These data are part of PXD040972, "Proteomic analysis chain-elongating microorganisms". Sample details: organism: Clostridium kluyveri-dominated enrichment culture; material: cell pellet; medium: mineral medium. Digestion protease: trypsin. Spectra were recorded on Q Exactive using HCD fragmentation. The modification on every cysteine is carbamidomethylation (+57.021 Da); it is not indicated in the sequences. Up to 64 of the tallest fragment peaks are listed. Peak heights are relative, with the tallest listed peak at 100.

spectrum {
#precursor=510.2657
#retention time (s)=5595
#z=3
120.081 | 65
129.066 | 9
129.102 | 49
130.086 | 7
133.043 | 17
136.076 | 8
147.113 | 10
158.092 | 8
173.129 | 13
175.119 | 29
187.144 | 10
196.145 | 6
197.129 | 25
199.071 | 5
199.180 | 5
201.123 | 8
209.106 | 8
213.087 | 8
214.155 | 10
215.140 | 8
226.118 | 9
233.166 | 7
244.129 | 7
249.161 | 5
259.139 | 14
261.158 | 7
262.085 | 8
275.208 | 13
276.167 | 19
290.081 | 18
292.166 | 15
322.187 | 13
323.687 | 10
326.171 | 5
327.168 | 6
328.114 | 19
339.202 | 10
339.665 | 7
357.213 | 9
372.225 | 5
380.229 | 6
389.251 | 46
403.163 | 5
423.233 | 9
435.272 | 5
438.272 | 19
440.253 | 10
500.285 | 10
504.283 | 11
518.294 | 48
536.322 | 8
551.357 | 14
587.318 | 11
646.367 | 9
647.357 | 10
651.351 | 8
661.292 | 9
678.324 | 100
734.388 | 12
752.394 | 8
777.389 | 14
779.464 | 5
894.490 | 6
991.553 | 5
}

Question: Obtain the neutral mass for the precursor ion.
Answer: Using (m/z − 1.00728) × 3, the mass is 1527.775 Da.

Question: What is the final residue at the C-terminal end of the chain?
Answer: Arginine, written R.

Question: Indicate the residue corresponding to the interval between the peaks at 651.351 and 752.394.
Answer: That is a gap of 101.043, so it matches threonine (T) (residue mass 101.048).

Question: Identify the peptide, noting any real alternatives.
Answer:
1. DKLFFTVCEITR	99%

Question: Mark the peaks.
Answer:
- y1, 175.119
- y2, 276.167
- y3, 389.251
- y4, 518.294
- y5, 678.324
- y5^2+, 339.665
- y6, 777.389
- b2, 244.129
- b3, 357.213
- b4, 504.283
- b5, 651.351
- b6, 752.394
- y1-NH3, 158.092
- y2-NH3, 259.139
- y3-NH3, 372.225
- y4-H2O, 500.285
- y5-NH3, 661.292
- b2-H2O, 226.118
- b3-H2O, 339.202
- b6-H2O, 734.388
- int(TV-CO), 173.129
- int(IT-CO), 187.144
- int(IT-H2O), 197.129
- int(TV), 201.123
- int(IT), 215.140
- int(LF-CO), 233.166
- int(LF), 261.158
- int(CE-CO), 262.085
- int(CE), 290.081
- int(CEI), 403.163
- int(KLFF), 536.322
- imm(F), 120.081
- imm(C(cam)), 133.043

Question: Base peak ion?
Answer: m/z: 678.324 | Ion: y5 | Description: the last 5 residues (CEITR), charge 1+